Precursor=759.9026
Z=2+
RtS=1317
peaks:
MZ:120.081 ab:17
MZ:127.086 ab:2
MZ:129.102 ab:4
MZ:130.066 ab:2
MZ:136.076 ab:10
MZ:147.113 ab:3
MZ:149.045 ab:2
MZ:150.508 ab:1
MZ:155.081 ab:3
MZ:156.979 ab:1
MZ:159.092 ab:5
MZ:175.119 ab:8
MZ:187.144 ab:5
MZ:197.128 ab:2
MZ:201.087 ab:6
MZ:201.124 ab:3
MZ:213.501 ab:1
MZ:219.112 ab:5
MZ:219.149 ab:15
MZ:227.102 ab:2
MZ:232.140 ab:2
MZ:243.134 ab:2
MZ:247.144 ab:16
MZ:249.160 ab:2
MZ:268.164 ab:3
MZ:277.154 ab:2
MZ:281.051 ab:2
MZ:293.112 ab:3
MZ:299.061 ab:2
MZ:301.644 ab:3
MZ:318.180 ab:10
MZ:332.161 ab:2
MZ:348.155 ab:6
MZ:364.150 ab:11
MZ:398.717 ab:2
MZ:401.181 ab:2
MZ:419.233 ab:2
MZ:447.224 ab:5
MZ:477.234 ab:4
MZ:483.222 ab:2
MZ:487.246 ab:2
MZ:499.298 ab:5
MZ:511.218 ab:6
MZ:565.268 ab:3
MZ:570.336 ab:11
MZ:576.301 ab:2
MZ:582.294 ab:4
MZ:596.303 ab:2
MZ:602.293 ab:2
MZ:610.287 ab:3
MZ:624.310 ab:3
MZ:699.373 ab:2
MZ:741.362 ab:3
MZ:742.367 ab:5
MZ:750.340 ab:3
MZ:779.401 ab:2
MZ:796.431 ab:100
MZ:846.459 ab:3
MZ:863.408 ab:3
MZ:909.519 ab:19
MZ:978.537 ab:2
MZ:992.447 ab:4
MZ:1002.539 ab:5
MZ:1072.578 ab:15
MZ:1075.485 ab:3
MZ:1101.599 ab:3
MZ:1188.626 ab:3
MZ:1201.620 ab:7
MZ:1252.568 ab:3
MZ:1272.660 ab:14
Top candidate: VFAEYLPEAGPIGR, high, 99%
Mods: none | Formula: C71H107N17O20 | Calculated mass: 1517.7878 Da | Matched intensity: 77% | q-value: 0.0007 | Order not shown by the fragments: V1-F2, G10-I12
Peak annotations: 796.43 (y8) | 909.52 (y9) | 120.08 (imm. F) | 247.14 (b2) | 1072.58 (y10) | 219.15 (a2) | 1272.66 (y12) | 364.15 (int(AEY)) | 570.34 (y6) | 136.08 (imm. Y) | 318.18 (b3) | 175.12 (y1) | 1201.62 (y11) | 348.16 (int(FAE)) | 201.09 (int(AE)) | 511.22 (int(FAEY)) | 219.11 (int(FA)) | 447.22 (b4) | 499.30 (y5) | 582.29 (a5) | 477.23 (int(AEYL)) | 293.11 (int(EY)) | 268.16 (int(GPI)) | 155.08 (int(GP)) | 610.29 (b5) | 232.14 (y2) | 249.16 (int(YL-CO)) | 227.10 (int(PE)) | 699.37 (y7) | 127.09 (int(GP-CO)) | 779.40 (y8-NH3) | 398.72 (y8++) | 277.15 (int(YL))

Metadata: The proteins were cleaved with trypsin. These are HCD spectra acquired on Q Exactive HF.